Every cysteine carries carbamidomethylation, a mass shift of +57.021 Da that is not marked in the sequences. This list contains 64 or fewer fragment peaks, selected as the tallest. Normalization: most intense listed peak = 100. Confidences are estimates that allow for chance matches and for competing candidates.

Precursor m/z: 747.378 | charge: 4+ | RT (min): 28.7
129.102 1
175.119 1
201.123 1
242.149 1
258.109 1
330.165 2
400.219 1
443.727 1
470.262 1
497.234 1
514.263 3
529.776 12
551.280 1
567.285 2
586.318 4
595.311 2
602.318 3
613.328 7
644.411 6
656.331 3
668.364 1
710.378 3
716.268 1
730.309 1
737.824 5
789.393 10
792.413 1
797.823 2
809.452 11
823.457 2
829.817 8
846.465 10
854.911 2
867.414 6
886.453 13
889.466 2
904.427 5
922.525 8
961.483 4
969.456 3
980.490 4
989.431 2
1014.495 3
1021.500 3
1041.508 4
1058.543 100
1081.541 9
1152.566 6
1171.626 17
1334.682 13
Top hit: VNDGKVPVIQETEGGEYLPDSDKIVER, probability 99%
Modified residues: none
Formula: C129H208N34O47
Matched intensity: 73%
Bonds covered: 14 of 26
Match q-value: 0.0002
From protein: GST C-terminal domain-containing protein (PPAR00522_LOCUS1047, A0A7S0UPD7)
Position in protein: 92-118
Neutral mass: 2985.483 Da
Matched peaks: y1+ at 175.119, internal IQ at 242.149, internal QE at 258.109, internal DGKV at 400.219, internal VIQE at 470.262, b5-NH3+ at 497.234, b5+ at 514.263, y9++ at 529.776, y10++ at 586.318, b6-H2O+ at 595.311, b6+ at 613.328, y5+ at 644.411, internal PVIQET at 668.364, b7+ at 710.378, y14++ at 789.393, b8-NH3+ at 792.413, b8+ at 809.452, y7+ at 846.465, y16++ at 904.427, b9+ at 922.525, y8+ at 961.483, y9-NH3+ at 1041.508, y9+ at 1058.543, y10+ at 1171.626, y11+ at 1334.682

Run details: In terms of species, the sample is from Polytomella sp. SAG 198.80. Sample details: strain: SAG 198.80; material: cells; medium: HBP medium with butyrate (1 gC/L); time: exponential growth phase. Digestion protease: trypsin. What were the spectra measured on? Q Exactive HF.